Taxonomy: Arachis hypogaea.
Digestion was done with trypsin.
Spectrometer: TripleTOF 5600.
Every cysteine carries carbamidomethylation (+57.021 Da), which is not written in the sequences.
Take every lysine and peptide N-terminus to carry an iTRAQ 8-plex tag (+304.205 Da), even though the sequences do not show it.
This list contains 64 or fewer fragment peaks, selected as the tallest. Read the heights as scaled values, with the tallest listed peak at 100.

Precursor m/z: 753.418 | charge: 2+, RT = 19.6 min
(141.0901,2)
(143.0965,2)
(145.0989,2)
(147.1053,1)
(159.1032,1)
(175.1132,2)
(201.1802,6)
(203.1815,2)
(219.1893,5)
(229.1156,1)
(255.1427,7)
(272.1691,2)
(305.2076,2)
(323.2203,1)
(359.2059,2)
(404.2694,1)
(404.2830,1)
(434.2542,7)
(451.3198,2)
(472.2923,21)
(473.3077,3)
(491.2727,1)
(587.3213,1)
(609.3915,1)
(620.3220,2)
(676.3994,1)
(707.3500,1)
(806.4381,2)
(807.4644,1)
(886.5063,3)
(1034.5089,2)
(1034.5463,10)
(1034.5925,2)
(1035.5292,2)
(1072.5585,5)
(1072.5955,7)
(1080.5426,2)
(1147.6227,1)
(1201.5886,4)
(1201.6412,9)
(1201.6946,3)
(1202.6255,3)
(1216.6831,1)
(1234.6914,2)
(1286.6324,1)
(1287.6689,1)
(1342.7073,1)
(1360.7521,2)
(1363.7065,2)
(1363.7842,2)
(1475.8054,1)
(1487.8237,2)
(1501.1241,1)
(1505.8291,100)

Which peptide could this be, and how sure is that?
  EGESVLDLSPR	0.99

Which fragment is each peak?
272.1691 [y2 +PR], 359.2059 [y3 +S], 472.2923 [y4 +L], 587.3213 [y5 +D], 886.5063 [y8 +SVL], 1072.5585 [y10 +GE], 434.2542 [b1 +E], 491.2727 [b2 +G], 620.3220 [b3 +E], 707.3500 [b4 +S], 806.4381 [b5 +V], 1034.5463 [b7 +LD], 1147.6227 [b8 +L], 255.1427 [y2-NH3], 1505.8291 [p]

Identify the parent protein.
Malic enzyme (Ahy_A05g023259, A0A445D2W2), residues 10 to 20.